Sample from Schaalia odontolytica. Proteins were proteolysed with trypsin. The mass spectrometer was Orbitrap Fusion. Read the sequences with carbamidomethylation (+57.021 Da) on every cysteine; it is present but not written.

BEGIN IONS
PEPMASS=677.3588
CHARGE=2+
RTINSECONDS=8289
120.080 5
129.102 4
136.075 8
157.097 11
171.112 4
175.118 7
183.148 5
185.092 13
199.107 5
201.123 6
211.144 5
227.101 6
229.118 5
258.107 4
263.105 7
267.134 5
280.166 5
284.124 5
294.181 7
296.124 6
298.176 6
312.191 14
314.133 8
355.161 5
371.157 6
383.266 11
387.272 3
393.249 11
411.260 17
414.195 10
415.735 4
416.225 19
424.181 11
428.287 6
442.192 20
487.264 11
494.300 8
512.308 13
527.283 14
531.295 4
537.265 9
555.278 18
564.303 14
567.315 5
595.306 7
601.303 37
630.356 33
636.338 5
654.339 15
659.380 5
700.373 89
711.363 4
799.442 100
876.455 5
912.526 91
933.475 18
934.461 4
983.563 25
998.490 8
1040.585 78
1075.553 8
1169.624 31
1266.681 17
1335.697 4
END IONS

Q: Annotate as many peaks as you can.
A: 175.118 is y1+, 416.225 is y4+, 487.264 is y5+, 601.303 is y6+, 700.373 is y7+, 799.442 is y8+, 912.526 is y9+, 983.563 is y10+, 1040.585 is y11+, 1169.624 is y12+, 1266.681 is y13+, 185.092 is b2+, 314.133 is b3+, 371.157 is b4+, 442.192 is b5+, 555.278 is b6+, 654.339 is b7+, 296.124 is b3-H2O+, 424.181 is b5-H2O+, 537.265 is b6-H2O+, 636.338 is b7-H2O+, 1075.553 is b12-NH3+, 157.097 is a2+, 414.195 is a5+, 527.283 is a6+, 199.107 is PE-CO internal, 227.101 is PE internal, 258.107 is EGA internal, 284.124 is PEG internal, 355.161 is PEGA internal, 383.266 is ALVV internal, 567.315 is PEGALV internal

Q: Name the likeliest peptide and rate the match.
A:
1. SPEGALVVNAPGSR	confident, 99%

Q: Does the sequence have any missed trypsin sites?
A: Count: 0.

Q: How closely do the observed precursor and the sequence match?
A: Using the theoretical m/z of 677.3597, one obtains an error of -1.3 ppm.